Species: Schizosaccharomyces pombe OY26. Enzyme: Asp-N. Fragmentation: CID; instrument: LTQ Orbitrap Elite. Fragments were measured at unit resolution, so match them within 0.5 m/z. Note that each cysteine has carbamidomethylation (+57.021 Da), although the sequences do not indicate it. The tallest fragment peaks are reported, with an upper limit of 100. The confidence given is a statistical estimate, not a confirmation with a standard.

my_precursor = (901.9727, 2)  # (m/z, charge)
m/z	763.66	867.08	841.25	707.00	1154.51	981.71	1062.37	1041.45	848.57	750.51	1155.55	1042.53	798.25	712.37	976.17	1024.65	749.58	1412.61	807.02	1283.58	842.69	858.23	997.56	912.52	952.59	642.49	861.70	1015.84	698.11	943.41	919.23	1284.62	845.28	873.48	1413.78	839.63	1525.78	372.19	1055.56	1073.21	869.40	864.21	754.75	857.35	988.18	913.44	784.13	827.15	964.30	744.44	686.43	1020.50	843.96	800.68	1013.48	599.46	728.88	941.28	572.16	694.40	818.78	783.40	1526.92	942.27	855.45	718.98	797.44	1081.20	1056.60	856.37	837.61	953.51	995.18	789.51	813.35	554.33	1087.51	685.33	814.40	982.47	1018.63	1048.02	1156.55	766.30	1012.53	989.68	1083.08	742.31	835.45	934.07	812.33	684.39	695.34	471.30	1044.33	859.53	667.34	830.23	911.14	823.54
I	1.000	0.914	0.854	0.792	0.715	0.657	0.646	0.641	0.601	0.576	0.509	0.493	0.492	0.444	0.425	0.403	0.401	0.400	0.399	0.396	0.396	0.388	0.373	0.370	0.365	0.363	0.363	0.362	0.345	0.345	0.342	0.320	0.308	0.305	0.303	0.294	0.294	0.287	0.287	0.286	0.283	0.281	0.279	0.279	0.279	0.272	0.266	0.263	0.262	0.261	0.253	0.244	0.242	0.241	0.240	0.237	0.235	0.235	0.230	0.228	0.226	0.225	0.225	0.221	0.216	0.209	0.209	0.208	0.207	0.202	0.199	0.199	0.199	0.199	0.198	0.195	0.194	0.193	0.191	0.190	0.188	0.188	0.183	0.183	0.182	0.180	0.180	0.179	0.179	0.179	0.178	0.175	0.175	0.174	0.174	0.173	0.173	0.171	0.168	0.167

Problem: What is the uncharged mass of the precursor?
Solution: 1801.931 Da, the result of (m/z minus 1.00728) times 2.

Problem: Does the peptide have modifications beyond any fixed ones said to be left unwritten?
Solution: No modification to report.

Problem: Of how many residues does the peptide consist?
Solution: Residue count: 16.

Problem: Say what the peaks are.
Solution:
471.30	b4+
642.49	b11++
684.39	a6+
694.40	b6-H2O+
707.00	b12++
712.37	b6+
807.02	b14++
813.35	a7+
841.25	b7+
912.52	b8+
913.44	b8+ isotope
1013.48	a9+
1041.45	b9+
1042.53	b9+ isotope
1154.51	b10+
1155.55	b10+ isotope
1283.58	b11+
1284.62	b11+ isotope
1412.61	b12+
1413.78	b12+ isotope
1525.78	b13+
1526.92	b13+ isotope

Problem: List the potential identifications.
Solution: DKVQKLEAEIEELSTA
Estimated probability: 99%
Other candidates: none found

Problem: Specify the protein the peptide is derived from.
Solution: Uncharacterized ABC transporter ATP-binding protein C16H5.08c (SPBC16H5.08c, O42943), residues 158 to 173.

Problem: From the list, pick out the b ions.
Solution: b4, b6, b7, b8, b9, b10, b11, b12, b13 and b14.

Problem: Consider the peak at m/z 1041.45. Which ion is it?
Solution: m/z 1041.45 is b9+: the first 9 residues (DKVQKLEAE), charge 1+.